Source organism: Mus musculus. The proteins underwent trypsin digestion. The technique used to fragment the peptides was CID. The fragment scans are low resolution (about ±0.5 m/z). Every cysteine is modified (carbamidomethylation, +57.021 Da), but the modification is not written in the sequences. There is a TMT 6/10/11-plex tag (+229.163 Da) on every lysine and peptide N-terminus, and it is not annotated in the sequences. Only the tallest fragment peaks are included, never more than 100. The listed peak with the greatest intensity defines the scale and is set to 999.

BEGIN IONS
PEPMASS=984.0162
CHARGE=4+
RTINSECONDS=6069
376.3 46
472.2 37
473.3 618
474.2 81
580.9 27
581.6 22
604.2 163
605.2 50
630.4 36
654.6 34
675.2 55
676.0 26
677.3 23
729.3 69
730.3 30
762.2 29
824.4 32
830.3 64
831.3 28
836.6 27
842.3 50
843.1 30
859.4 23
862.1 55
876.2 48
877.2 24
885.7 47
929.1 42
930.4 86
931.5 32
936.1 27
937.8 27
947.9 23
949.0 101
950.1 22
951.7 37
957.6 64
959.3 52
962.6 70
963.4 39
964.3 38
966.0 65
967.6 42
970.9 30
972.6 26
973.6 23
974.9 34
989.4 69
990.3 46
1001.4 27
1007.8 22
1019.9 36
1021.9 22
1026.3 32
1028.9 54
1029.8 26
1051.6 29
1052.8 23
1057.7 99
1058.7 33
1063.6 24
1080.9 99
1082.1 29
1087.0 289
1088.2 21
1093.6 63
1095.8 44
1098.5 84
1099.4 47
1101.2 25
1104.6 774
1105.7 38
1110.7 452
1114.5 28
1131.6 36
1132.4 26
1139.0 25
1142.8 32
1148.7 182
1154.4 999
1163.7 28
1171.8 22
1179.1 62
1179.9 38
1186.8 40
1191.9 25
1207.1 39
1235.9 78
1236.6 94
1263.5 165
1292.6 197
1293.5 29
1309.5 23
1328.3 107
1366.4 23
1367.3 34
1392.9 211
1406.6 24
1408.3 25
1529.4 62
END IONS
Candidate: ISSIVTPDLDDNKAEEGDILAECINSAMPK
ID confidence: 0.99
Runners-up: none
PTMs: only the fixed ones
Molecular formula: C160[13C]12H285N38[15N]3O58S2
Monoisotopic mass: 3932.0367 Da
Error: -0.3 ppm
Share of listed intensity explained: 25%
Bonds covered: 10 of 29
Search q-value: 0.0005
Protein's organism: Mus musculus
Marked peaks: 473.3 = y2+ +PK, 604.2 = y3+ +M, 762.2 = y5+ +SA, 989.4 = y7+ +IN, 729.3 = b5+, 830.3 = b6+ +T, 1236.6 = b19++, 1292.6 = b20++ +L, 1328.3 = b21++ +A, 1392.9 = b22++ +E, 930.4 = y15-NH3++ or y15-H2O++, 474.2 = y2+ iso1, 605.2 = y3+ iso1, 730.3 = b5+ iso1, 831.3 = b6+ iso1, 990.3 = y7+ iso1